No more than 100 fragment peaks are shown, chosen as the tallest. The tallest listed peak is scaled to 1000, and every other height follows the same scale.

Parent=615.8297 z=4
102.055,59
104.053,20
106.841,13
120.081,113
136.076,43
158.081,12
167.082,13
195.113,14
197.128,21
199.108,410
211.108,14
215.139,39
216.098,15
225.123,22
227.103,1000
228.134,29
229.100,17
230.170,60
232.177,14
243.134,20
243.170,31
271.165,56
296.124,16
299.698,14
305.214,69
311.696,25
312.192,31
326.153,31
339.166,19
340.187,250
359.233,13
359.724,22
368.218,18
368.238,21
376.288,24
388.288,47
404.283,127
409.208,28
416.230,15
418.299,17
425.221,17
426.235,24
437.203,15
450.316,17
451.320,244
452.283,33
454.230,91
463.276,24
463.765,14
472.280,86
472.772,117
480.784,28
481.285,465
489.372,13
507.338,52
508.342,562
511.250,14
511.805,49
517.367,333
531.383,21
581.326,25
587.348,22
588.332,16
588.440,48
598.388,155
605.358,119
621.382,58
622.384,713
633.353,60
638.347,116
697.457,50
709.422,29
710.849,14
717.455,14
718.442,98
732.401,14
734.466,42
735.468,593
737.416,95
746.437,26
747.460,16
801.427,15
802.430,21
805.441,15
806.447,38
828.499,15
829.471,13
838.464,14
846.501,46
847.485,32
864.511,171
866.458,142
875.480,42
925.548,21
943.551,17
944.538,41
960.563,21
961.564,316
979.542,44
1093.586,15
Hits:
#1 [TMTpro]-FEGVELNTDEPPMVFK[TMTpro] (confidence 90%)
Modifications: a TMTpro tag on the N-terminus and a TMTpro tag on K16
Chemical formula: C100[13C]14H176N20[15N]4O33S
Bonds covered: 13 of 15
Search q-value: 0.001
Order taken from the database: T8-E10
Fragment assignments: 102.06 = imm E; 104.05 = imm M; 120.08 = imm F; 299.70 = y2 2+; 305.21 = intact tag; 451.32 = y1; 452.28 = b1; 463.28 = y5 2+; 511.81 = y6 2+; 581.33 = b2; 598.39 = y2; 638.35 = b3; 697.46 = y3; 709.42 = a4; 737.42 = b4; 828.50 = y4; 838.46 = a5; 866.46 = b5; 925.55 = y5; 979.54 = b6; 1093.59 = b7

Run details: Organism: Mus musculus. Conditions of this sample: material: hematopoietic progenitor cells; extract: total proteome; mixed genotypes: Csnk1a1 wild type, heterozygous floxed, haploinsufficient, E98V mutant; fraction: 28. enzyme=trypsin. MS instrument: Orbitrap Exploris 480 | fragmentation: HCD.